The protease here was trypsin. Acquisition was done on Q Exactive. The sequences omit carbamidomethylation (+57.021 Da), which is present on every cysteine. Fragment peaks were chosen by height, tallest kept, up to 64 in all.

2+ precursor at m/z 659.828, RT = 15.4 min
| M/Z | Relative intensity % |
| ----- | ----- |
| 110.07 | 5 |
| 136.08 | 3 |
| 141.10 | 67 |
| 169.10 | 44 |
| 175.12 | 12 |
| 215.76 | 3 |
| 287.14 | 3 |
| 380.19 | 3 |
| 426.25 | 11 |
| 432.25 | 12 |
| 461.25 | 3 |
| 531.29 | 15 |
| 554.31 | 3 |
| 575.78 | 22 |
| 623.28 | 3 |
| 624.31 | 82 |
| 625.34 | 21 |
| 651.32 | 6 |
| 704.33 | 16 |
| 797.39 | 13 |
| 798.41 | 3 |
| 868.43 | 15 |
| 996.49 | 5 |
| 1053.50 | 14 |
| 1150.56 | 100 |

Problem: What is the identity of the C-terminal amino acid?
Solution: R, arginine.

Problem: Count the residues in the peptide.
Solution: Residue count: 15.

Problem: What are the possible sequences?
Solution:
1. APPGGAAGDAQPGPR (99%)

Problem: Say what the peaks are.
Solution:
a2 141.10
b2 169.10
y1 175.12
b5 380.19
y4 426.25
y13(2+) 575.78
y14(2+) 624.31
y6 625.34
parent-NH3(2+) 651.32
y8 797.39
y9 868.43
y11 996.49
y12 1053.50
y13 1150.56

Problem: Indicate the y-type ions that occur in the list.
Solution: y1, y4, y6, y8, y9, y11, y12, y13 and y14.

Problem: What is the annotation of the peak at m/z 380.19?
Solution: m/z 380.19 is b5: the first 5 residues (APPGG), charge 1+.

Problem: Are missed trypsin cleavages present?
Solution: Missed sites: 0.